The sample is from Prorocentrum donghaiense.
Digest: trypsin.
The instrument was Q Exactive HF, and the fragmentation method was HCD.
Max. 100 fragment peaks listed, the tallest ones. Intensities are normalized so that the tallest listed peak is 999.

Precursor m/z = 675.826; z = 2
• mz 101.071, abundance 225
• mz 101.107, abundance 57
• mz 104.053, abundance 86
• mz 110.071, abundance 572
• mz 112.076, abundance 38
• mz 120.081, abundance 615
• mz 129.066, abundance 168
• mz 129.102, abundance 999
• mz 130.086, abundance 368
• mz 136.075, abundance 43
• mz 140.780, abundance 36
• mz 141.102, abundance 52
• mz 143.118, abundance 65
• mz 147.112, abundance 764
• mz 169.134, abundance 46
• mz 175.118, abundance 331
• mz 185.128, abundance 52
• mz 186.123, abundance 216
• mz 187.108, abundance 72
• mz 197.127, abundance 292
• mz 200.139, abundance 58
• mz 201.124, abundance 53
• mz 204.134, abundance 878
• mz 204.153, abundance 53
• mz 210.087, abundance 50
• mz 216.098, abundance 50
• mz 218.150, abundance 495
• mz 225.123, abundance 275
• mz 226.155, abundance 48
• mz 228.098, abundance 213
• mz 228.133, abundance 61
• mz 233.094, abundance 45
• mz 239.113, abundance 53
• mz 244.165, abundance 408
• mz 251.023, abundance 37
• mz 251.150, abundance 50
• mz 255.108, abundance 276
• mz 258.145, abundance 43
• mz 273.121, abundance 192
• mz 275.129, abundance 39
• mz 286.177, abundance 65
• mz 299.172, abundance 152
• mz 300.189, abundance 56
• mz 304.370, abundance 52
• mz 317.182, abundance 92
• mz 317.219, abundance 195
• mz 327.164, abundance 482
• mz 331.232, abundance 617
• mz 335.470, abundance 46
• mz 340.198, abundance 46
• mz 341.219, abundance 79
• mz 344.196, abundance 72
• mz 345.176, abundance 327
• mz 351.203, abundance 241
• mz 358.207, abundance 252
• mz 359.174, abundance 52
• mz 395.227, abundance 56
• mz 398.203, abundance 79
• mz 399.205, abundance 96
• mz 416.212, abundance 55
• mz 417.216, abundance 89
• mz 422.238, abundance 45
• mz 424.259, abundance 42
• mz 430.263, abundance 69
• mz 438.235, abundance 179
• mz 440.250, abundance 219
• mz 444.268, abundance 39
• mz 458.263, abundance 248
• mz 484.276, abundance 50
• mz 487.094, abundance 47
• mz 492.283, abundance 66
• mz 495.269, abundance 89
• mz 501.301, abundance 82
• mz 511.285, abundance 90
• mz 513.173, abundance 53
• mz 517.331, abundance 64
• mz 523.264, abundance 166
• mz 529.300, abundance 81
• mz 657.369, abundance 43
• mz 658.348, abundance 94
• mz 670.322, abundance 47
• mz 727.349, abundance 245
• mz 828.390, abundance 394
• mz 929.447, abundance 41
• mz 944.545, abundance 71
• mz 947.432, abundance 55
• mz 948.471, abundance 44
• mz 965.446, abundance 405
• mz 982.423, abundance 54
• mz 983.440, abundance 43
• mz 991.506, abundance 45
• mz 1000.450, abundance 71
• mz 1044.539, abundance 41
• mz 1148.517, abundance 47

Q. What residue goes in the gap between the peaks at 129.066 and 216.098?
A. The difference is 87.032, which corresponds to serine (S), residue mass 87.032.

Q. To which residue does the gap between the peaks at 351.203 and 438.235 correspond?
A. Difference 87.032, in line with serine (S) (residue mass 87.032).

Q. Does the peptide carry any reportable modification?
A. No modification to report.

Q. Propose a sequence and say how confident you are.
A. {"GASGIHTGTMSFGK": "very strong, 99%"}

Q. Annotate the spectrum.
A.
- 147.112: y1 +K
- 204.134: y2 +G
- 351.203: y3 +F
- 438.235: y4 +S
- 670.322: y6 +TM
- 727.349: y7 +G
- 828.390: y8 +T
- 965.446: y9 +H
- 129.066: b2 +GA
- 216.098: b3 +S
- 273.121: b4 +G
- 523.264: b6 +IH
- 1000.450: b11
- 129.102: y1-18
- 130.086: y1-17
- 186.123: y2-18
- 187.108: y2-17
- 947.432: y9-18
- 255.108: b4-18
- 101.071: a2
- 495.269: a6
- 233.094: int. TM
- 239.113: int. HT
- 251.150: int. IH
- 258.145: int. SGI
- 101.107: imm. K
- 104.053: imm. M
- 110.071: imm. H
- 120.081: imm. F

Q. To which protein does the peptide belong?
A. ribulose-bisphosphate carboxylase (rbcL, U3NHZ5), residues 360 to 373 (other genes whose proteins hold it: 25).